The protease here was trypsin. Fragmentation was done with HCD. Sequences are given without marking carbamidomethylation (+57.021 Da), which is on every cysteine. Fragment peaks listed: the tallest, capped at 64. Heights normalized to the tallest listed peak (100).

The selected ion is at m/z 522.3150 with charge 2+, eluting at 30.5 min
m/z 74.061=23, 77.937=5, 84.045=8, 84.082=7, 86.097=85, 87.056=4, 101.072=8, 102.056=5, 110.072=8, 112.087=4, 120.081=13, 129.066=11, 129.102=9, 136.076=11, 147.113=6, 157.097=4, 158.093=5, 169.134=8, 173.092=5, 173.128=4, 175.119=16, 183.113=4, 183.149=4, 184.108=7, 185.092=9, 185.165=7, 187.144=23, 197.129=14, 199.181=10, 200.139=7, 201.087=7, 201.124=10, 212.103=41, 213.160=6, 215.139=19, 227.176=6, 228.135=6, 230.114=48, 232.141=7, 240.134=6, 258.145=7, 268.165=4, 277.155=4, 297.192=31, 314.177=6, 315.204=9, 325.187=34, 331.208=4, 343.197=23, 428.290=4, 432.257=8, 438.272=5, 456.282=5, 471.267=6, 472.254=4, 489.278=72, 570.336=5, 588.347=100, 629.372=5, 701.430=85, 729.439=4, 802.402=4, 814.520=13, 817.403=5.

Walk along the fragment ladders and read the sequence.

The neutral mass of the precursor (m/z 522.3150, 2+) is 1042.615 Da.

In the y series, reading runs from the C-terminus and begins at water plus a proton (19.018):
y1 175.119: +156.101 = R
y2 232.141: +57.022 = G
y3 331.208: +99.067 = V
y4 432.257: +101.049 = T
y5 489.278: +57.021 = G
y6 588.347: +99.069 = V
y7 701.430: +113.083 = L/I
y8 814.520: +113.090 = L/I
The whole peptide (MH+) lies 229.10 above the last y ion, matching a gap consistent with Q + T

Series: b; read from: N-terminus; start: a proton (1.007):
b? 129.066: +128.059 = a gap consistent with Q, or A + G
b? 230.114: +101.048 = T
b? 343.197: +113.083 = L/I
b? 456.282: +113.085 = L/I

The steps fix {128.059}TLLVGTVGR, where a mass stands for residues that they leave open. L is written for L/I.

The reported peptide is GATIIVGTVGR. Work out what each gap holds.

The gap of 128.059 is GA, calculated 128.059.
Its calculated mass is 1042.613 Da, and the precursor gives 1042.615.

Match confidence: 99%
Assignments: 588.347: y6, 86.097: immonium L/I, 701.430: y7, 489.278: y5, 230.114: b3, 212.103: b3-H2O, 325.187: b4-H2O, 187.144: int TI-CO, 74.061: immonium T, 343.197: b4, 215.139: int TI, 175.119: y1, 197.129: int TI-H2O, 814.520: y8, 129.066: b2, 199.181: int II-CO, 201.124: int TV, 129.102: int VG-CO, 315.204: a4, 101.072: a2, 432.257: y4, 185.165: int IV-CO, 232.141: y2, 258.145: int VGT, 240.134: int VGT-H2O, 471.267: y5-H2O, 227.176: int II, 213.160: int IV, 570.336: y6-H2O, 456.282: b5, 438.272: b5-H2O, 158.093: y1-NH3, 173.092: int AT, 472.254: y5-NH3, 157.097: int VG, 428.290: a5, 331.208: y3, 183.113: int TV-H2O, 173.128: int TV-CO, 112.087: immonium R-NH3